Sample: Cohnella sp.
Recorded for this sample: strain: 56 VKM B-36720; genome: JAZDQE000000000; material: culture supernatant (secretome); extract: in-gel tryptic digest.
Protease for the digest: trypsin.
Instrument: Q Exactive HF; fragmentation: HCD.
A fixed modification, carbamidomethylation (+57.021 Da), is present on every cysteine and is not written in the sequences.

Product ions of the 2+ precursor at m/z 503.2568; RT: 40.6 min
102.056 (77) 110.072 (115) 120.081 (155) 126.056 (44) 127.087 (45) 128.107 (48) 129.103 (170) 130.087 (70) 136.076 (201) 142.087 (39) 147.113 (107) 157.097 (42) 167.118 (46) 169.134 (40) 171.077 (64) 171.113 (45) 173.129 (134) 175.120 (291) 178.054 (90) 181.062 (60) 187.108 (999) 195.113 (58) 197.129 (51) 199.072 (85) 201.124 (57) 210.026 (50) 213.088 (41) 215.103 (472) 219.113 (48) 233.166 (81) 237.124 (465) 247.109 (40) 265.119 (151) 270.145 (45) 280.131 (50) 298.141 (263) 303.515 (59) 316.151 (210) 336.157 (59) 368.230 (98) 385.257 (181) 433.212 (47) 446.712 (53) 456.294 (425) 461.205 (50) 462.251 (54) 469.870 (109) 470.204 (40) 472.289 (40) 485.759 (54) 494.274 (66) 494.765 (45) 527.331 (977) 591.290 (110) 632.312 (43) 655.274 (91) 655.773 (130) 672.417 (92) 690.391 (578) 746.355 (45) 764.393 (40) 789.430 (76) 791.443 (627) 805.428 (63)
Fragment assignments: 102.056: a1, 175.120: y1, 199.072: b2-H2O, 298.141: b3-H2O, 316.151: b3, 462.251: y4, 591.290: y5, 789.430: y7
Top hit: [Acetyl]-SSVVEVMGR, 35%
Measured neutral mass: 1004.499 Da